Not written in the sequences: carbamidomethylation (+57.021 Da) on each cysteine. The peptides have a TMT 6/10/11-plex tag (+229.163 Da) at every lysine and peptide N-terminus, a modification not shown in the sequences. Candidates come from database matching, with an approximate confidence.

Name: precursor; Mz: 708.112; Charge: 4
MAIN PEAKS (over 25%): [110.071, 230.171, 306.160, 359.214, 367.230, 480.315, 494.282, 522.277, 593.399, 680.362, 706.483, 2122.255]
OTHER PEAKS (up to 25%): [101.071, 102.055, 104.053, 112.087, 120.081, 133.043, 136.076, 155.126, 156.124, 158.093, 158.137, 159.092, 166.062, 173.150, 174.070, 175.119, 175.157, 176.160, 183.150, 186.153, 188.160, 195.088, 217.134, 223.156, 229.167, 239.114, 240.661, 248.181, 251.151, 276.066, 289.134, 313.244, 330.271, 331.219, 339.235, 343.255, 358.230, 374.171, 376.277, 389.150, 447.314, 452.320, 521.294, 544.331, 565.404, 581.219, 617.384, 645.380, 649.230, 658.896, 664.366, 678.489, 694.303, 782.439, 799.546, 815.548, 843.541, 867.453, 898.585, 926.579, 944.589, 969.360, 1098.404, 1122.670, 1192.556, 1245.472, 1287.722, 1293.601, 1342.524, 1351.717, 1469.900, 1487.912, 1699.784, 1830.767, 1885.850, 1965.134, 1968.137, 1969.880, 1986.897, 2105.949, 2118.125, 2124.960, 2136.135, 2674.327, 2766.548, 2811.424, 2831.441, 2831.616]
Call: HILIHTGEKPFECDICDMR
Probability correct: 99%
Mods: only the fixed ones
Calculated monoisotopic mass: 2828.4178 Da
Share of listed intensity explained: 60%
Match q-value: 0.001
From protein: Zinc finger protein 740 (ZNF740, Q8NDX6)
Position in protein: 119-137
Species: Homo sapiens
Assignments: 102.055: imm. E, 104.053: imm. M, 110.071: imm. H, 112.087: imm. R-NH3, 120.081: imm. F, 133.043: imm. C(cam), 158.093: y1-NH3, 175.119: y1, 223.156: internal IH-CO, 230.171: cleaved tag, 239.114: internal HT, 240.661: b2++, 251.151: internal IH, 276.066: internal CD, 289.134: y2-NH3, 306.160: y2, 339.235: a1, 367.230: b1, 374.171: internal PFE, 389.150: internal CDI, 452.320: a2, 480.315: b2, 544.331: internal GEK, 565.404: a3, 581.219: y4, 593.399: b3, 645.380: internal TGEK, 649.230: internal PFECD, 678.489: a4, 694.303: y5, 706.483: b4, 815.548: a5, 843.541: b5, 926.579: b6-H2O, 944.589: b6, 969.360: y7, 1098.404: y8, 1245.472: y9, 1342.524: y10, 1469.900: b9-H2O, 1487.912: b9, 1699.784: y11, 1885.850: y13, 1969.880: y14-NH3, 1986.897: y14, 2105.949: y15-H2O, 2118.125: b14-H2O, 2136.135: b14

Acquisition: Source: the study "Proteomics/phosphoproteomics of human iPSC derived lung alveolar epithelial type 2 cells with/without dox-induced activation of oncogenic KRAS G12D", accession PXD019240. Organism: Homo sapiens. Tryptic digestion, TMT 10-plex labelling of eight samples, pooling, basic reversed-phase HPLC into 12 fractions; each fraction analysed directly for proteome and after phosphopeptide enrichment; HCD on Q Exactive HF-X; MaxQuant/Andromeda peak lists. Experimental condition: strain: iPSC line with NKX2-1 GFP and SFTPC tdTomato reporters; material: iPSC-derived alveolar epithelial type 2 cells; genotype: doxycycline-inducible KRAS G12D in AAVS1; extract: whole proteome; tmt mix: doxycycline vs vehicle. Digest: trypsin. Recorded on Q Exactive HF-X. These are deconvoluted peaks, so an ion of higher charge, the precursor included, can appear at its 1+ m/z.